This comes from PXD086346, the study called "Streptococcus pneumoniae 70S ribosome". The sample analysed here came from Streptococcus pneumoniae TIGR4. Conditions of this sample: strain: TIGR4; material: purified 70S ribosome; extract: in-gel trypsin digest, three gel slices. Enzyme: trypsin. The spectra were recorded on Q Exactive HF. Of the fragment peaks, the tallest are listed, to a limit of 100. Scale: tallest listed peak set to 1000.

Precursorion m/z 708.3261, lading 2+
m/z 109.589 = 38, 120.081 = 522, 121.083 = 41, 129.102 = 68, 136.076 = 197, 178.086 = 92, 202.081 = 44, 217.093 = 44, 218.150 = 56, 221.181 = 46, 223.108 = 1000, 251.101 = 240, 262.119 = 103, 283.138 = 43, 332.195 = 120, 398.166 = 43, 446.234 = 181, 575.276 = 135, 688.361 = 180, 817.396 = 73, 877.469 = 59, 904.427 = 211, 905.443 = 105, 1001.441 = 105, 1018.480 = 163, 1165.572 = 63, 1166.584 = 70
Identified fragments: 120.081 immonium F, 121.083 immonium F M+1, 129.102 y1-H2O, 136.076 immonium Y, 202.081 int(NS), 218.150 y2, 223.108 a2, 251.101 b2, 262.119 int(FN), 332.195 y4, 398.166 b3, 446.234 y5, 575.276 y6, 688.361 y7, 817.396 y8, 904.427 y9, 1001.441 y10-NH3, 1018.480 y10
Candidates, best first: {"SYFNSELENGGAK": "almost certain"}
PTMs: none
Elemental formula: C61H90N16O23
Intensity explained: 86%
Neutral mass: 1414.638 Da
Residues whose order the peaks leave open: S1-Y2, A12-K13